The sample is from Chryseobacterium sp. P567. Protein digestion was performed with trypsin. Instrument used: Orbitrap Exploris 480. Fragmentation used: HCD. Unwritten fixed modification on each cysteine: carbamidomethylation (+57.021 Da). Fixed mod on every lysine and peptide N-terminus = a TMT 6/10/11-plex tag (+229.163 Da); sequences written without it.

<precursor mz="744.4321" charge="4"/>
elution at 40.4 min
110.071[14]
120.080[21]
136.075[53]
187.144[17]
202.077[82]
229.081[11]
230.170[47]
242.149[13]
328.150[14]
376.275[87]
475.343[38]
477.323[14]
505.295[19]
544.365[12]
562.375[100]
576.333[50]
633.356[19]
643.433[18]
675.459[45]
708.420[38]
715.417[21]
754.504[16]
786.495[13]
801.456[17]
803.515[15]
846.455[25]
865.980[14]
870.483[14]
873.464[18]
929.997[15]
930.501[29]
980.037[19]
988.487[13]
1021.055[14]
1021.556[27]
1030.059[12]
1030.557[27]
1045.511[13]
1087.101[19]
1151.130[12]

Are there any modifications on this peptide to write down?
Yes, the peptide carries deamidation on N7.

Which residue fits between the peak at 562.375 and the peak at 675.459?
Delta = 113.084; match: leucine or isoleucine (L/I) (residue mass 113.084).

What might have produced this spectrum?
FQAPAEN[+0.9840]GVIKDEVTLQISVK (confidence 99%)

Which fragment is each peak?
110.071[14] [?]
120.080[21] [imm. F]
136.075[53] [?]
187.144[17] [?]
202.077[82] [?]
229.081[11] [?]
230.170[47] [intact tag]
242.149[13] [int(LQ)]
328.150[14] [?]
376.275[87] [y1]
475.343[38] [y2]
477.323[14] [?]
505.295[19] [b2]
544.365[12] [y3-H2O]
562.375[100] [y3]
576.333[50] [b3]
633.356[19] [?]
643.433[18] [?]
675.459[45] [y4]
708.420[38] [?]
715.417[21] [int(IKDE)]
754.504[16] [?]
786.495[13] [y5-NH3]
801.456[17] [?]
803.515[15] [y5]
846.455[25] [?]
865.980[14] [?]
870.483[14] [?]
873.464[18] [b6]
929.997[15] [b13²⁺]
930.501[29] [b13²⁺ iso1]
980.037[19] [?]
988.487[13] [b7]
1021.055[14] [b15-H2O²⁺]
1021.556[27] [b15-H2O²⁺ iso1]
1030.059[12] [b15²⁺]
1030.557[27] [b15²⁺ iso1]
1045.511[13] [b8]
1087.101[19] [?]
1151.130[12] [?]

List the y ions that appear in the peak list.
y1, y2, y3, y4 and y5.

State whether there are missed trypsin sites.
Yes; the enzyme missed 1, after K11.

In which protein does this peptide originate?
YceI family protein (EG352_20090, A0A5R9PRM5, Chryseobacterium indologenes), residues 194 to 214 (other genes whose proteins hold it: 1).